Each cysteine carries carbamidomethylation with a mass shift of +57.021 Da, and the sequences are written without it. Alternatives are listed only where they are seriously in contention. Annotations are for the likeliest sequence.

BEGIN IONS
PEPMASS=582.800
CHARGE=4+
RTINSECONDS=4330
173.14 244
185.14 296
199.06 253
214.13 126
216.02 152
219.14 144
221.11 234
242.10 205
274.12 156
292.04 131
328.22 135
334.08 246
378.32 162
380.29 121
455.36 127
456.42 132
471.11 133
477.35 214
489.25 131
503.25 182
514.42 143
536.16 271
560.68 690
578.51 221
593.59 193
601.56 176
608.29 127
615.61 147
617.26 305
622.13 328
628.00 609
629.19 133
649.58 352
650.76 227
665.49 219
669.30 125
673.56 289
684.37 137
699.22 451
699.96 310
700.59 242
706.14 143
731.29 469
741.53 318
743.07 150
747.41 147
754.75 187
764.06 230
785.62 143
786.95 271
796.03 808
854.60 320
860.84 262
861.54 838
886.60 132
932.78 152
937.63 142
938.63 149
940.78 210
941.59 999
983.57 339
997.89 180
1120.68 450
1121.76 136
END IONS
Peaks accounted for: 185.14 -> y1+; 378.32 -> y3+; 477.35 -> y4+; 741.53 -> y6+; 854.60 -> y7+; 983.57 -> y8+; 1120.68 -> y9+; 560.68 -> y9++; 617.26 -> y10++; 731.29 -> y12++; 796.03 -> y13++; 861.54 -> y14++; 941.59 -> y15++; 628.00 -> y15+++; 997.89 -> y16++; 221.11 -> b2+; 673.56 -> b11++; 785.62 -> b13-H2O++; 1121.76 -> y9+ isotope
Suggested sequence: YGIICMEDLIHEIYTVGK(+8)R(+10)
Est. probability: 99%
Chemical formula: C91[13C]12H164N20[15N]6O30S2
Theoretical neutral mass: 2327.1773 Da
Cleavages seen: 14 of 18
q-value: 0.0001
Source protein: Large ribosomal subunit protein uL30 (RPL7, P18124)
Neutral mass: 2327.171 Da
Residues whose order the peaks leave open: Y1-G2, D8-L9, Y14-T15, G17-K18

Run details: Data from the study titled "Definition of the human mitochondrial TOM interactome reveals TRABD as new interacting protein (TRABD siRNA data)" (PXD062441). Source species: Homo sapiens. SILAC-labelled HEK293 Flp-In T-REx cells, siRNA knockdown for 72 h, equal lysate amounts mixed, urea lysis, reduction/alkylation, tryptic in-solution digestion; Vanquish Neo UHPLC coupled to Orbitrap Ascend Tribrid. Recorded for this sample: strain: HEK293 Flp-In T-REx; material: whole cell lysate; medium: SILAC DMEM high glucose with 10% dialyzed FBS; time: 72 h after siRNA transfection; silac mix: TRABD siRNA versus non-targeting siRNA. The protease here was trypsin. These are HCD spectra acquired on Orbitrap Ascend. Fragments were measured at unit resolution, so match them within 0.5 m/z.